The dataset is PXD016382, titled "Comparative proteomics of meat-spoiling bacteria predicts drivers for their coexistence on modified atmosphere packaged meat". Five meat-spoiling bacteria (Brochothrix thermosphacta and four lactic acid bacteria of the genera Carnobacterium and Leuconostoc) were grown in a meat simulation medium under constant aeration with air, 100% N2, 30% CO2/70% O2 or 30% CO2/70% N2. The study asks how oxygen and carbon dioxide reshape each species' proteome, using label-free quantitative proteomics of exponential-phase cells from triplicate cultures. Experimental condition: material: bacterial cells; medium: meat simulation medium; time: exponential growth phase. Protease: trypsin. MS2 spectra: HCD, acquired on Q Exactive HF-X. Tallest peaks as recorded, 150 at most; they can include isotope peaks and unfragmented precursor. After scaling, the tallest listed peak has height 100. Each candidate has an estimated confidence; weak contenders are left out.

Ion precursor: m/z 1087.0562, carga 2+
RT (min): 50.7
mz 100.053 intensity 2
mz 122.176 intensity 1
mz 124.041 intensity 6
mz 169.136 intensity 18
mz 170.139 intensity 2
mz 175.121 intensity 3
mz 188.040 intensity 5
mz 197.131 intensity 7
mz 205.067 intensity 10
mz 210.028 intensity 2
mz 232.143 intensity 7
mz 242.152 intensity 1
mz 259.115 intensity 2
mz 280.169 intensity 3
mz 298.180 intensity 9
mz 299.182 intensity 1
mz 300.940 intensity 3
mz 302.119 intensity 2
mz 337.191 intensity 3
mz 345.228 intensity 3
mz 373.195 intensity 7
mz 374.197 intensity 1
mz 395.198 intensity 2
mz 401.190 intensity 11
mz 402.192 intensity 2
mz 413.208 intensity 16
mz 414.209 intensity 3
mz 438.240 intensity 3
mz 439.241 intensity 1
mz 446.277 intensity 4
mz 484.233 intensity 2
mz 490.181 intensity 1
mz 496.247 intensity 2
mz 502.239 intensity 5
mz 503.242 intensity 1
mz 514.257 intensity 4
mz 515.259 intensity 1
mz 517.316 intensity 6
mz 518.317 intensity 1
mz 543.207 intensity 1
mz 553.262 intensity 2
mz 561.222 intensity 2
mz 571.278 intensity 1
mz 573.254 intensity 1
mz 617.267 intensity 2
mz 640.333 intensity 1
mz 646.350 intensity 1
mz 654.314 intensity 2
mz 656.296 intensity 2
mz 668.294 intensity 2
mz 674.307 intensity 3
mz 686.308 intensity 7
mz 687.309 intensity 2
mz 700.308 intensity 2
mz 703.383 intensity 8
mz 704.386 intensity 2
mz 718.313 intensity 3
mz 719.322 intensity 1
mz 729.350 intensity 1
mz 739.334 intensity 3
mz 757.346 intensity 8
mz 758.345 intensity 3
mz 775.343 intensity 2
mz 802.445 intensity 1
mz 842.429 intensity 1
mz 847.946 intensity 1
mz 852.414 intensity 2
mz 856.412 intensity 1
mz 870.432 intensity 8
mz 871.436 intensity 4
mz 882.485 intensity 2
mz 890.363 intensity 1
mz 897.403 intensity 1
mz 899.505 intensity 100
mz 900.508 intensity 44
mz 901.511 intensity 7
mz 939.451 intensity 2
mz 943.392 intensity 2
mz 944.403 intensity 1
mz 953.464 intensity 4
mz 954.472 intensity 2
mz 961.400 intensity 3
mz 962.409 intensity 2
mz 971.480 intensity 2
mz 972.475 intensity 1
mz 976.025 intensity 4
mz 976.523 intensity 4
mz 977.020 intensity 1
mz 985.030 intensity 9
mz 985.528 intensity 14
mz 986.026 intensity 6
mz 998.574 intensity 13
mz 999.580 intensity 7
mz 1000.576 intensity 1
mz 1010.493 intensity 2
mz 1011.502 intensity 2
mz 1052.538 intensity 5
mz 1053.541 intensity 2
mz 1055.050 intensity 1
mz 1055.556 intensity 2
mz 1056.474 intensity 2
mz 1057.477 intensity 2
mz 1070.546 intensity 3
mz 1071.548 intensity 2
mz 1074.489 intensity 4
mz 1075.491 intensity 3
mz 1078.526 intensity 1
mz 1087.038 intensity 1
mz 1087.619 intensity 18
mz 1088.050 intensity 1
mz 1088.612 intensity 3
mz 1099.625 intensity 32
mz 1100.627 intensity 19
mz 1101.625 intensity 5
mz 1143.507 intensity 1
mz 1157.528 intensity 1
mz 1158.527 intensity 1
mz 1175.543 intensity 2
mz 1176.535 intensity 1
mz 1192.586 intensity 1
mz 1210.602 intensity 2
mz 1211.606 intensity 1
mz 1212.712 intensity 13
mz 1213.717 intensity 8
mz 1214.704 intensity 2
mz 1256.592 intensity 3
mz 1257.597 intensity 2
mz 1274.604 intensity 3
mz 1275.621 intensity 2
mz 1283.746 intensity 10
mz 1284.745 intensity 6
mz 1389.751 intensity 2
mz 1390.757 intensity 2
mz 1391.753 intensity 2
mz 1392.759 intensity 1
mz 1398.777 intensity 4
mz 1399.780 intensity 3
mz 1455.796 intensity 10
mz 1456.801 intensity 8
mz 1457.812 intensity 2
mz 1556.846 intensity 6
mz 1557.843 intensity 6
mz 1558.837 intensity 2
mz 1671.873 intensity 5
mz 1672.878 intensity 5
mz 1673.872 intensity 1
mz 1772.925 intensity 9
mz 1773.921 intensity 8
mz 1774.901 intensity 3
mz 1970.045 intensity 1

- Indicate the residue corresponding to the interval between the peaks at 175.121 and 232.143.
  gap=57.022; residue=glycine (G); residue mass=57.021

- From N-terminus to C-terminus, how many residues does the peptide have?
  Residue count: 22.

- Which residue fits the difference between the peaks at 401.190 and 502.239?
  Observed 101.049, residue mass 101.048, matched to threonine (T).

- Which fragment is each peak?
  int. PV-28	169.136
int. PV-28 M+1	170.139
y1	175.121
int. PV	197.131
b2	205.067
y2	232.143
int. PVT-18	280.169
int. PVT	298.180
int. PVT M+1	299.182
b3	302.119
b4-64	337.191
y3	345.228
a4	373.195
a4 M+1	374.197
b4	401.190
b4 M+1	402.192
int. PVTD	413.208
int. PVTD M+1	414.209
b5-64	438.240
b5-64 M+1	439.241
y4	446.277
b5-18	484.233
b5	502.239
b5 M+1	503.242
int. PVTDT	514.257
int. PVTDT M+1	515.259
y5	517.316
y5 M+1	518.317
int. PVTDTG	571.278
b6	617.267
b7-64	654.314
b7-18	700.308
y7	703.383
y7 M+1	704.386
b7	718.313
b7 M+1	719.322
b8	775.343
y8	802.445
y9-17	882.485
b9	890.363
b10-64	897.403
y9	899.505
y9 M+1	900.508
y9 M+2	901.511
b10-18	943.392
b10-18 M+1	944.403
b10	961.400
b10 M+1	962.409
y20-18(2+)	976.025
y20-18(2+) M+1	976.523
y20-18(2+) M+2	977.020
y20(2+)	985.030
y20(2+) M+1	985.528
y20(2+) M+2	986.026
y10	998.574
y10 M+1	999.580
y10 M+2	1000.576
b11-64	1010.493
b11-64 M+1	1011.502
prec-64(2+)	1055.050
prec-64(2+) M+1	1055.556
b11-18	1056.474
b11-18 M+1	1057.477
b11	1074.489
b11 M+1	1075.491
y11	1099.625
y11 M+1	1100.627
y11 M+2	1101.625
b12-18	1157.528
b12-18 M+1	1158.527
b12	1175.543
b13-64	1210.602
b13-64 M+1	1211.606
y12	1212.712
y12 M+1	1213.717
b13-18	1256.592
b13-18 M+1	1257.597
b13	1274.604
y13	1283.746
y13 M+1	1284.745
y14	1398.777
y14 M+1	1399.780
y15	1455.796
y15 M+1	1456.801
y15 M+2	1457.812
y16	1556.846
y16 M+1	1557.843
y16 M+2	1558.837
y17	1671.873
y17 M+1	1672.878
y17 M+2	1673.872
y18	1772.925
y18 M+1	1773.921

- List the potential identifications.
  GM[+15.9949]PVTDTGDAITVPVGEATLGR
Conf.: 99%
Alternatives: none found

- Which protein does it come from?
  ATP synthase subunit beta (atpD, A0AB35FWI9, Leuconostoc gelidum), residues 68 to 89.

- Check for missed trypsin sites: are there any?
  No site was missed.

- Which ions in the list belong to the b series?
  b2, b3, b4, b5, b6, b7, b8, b9, b10, b11, b12 and b13.